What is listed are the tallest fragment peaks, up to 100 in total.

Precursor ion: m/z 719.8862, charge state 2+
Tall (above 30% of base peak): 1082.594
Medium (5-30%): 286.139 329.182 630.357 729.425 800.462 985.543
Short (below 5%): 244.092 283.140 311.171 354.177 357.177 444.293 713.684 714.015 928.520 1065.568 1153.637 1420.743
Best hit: LDGAPGQAVGEVVAR
Conf.: 99%
Elemental formula: C61H103N19O21
Monoisotopic mass: 1437.7576 Da
Precursor error: +0.2 ppm
Matched intensity: 96%
Bonds covered: 8 of 14
Protein: Signal-induced proliferation-associated protein 1 (Sipa1, P46062)
Measured neutral mass: 1437.758 Da
Order not shown by the fragments: L1-G3, G10-E11, V12-R15
Explained peaks:
* 244.092 = internal-DGA
* 283.140 = internal-PGQ
* 286.139 = b3
* 329.182 = a4
* 354.177 = internal-APGQ
* 357.177 = b4
* 444.293 = y4
* 630.357 = y6
* 729.425 = y7
* 800.462 = y8
* 928.520 = y9
* 985.543 = y10
* 1065.568 = y11-17
* 1082.594 = y11
* 1153.637 = y12

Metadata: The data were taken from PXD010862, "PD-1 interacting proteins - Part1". The sample derives from Mus musculus. The protease here was trypsin. Tandem mass spectra were obtained on Orbitrap Fusion Lumos. Fragments with a clear isotope pattern were recalculated as singly charged ions.